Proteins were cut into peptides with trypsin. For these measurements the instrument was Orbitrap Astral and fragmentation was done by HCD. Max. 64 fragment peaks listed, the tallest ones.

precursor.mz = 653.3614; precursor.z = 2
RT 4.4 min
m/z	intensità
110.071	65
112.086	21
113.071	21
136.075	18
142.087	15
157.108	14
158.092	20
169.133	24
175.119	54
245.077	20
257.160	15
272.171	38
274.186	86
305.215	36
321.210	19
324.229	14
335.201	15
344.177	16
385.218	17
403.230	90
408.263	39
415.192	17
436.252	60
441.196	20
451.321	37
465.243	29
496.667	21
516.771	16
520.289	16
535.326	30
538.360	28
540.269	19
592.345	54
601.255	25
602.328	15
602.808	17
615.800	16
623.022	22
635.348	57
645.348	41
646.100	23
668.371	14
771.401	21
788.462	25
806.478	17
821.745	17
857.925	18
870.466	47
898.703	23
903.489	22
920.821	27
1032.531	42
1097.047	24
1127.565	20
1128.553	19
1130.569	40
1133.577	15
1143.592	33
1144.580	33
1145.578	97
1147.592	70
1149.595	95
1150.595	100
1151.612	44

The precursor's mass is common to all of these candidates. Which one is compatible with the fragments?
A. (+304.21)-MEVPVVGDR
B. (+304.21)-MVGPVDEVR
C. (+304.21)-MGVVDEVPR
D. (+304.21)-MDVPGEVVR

Candidate B, (+304.21)-MVGPVDEVR. A count of matched b and y ions gives 3 for A, 11 for B, 5 for C and 5 for D.

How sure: very high, 99%
Interpreted peaks: 112.086: imm. R-17; 157.108: y1-18; 158.092: y1-17; 175.119: y1; 257.160: y2-17; 274.186: y2; 305.215: cleaved tag; 385.218: y3-18; 403.230: y3; 408.263: a1; 436.252: b1; 441.196: int. PVDE; 535.326: b2; 592.345: b3; 771.401: y7; 788.462: b5; 870.466: y8; 903.489: b6; 1032.531: b7